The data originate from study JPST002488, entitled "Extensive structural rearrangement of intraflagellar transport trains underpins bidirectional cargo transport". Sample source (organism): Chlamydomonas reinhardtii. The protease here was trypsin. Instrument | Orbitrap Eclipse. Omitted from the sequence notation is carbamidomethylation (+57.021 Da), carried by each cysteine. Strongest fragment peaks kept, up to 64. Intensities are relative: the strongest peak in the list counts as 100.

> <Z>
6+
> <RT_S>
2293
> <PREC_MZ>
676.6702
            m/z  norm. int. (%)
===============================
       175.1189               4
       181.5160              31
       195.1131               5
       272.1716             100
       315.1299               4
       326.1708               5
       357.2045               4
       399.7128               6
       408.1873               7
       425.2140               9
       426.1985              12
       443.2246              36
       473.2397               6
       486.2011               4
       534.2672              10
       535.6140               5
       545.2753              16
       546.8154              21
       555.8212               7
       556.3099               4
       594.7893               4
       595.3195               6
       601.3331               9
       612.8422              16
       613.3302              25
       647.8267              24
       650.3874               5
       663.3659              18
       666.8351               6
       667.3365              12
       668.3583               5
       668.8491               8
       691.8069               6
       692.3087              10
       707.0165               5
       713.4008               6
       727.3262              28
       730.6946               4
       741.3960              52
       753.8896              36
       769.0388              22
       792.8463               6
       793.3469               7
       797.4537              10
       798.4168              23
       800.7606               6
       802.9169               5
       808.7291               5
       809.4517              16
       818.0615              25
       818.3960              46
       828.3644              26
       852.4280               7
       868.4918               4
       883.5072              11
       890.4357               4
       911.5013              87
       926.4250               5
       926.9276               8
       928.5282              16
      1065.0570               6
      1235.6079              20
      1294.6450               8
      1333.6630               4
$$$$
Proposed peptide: DAPHLPQEGHDGQAMAPVKPLDFPPGLDCHTLLLDPR
Probability correct: 90%
Modifications: only the fixed ones; Calculated mass: 4053.9829 Da; Intensity explained: 38%; Cleavages seen: 12 of 36; Source protein: CFA20 domain-containing protein (CHLRE_06g309750v5, A0A2K3DRK1); Taxon: Chlamydomonas reinhardtii; Residues the ladder does not order: D1-L5, P6-Q13, P17-V18, K19-L21, P25-D35
Fragment ions:
y1: 175.1189
y2: 272.1716
internal QEG: 315.1299
internal PLD: 326.1708
internal PLDF: 473.2397
b5: 534.2672
internal PVKPLD: 650.3874
b13++: 691.8069
b13++ M+1: 692.3087
b14++: 727.3262
b21+++: 730.6946
y13++: 753.8896
b22+++: 769.0388
b15++: 792.8463
b15++ M+1: 793.3469
y21+++: 800.7606
b23+++: 818.0615
b23+++ M+1: 818.3960
b16++: 828.3644
b18++: 926.4250
b18++ M+1: 926.9276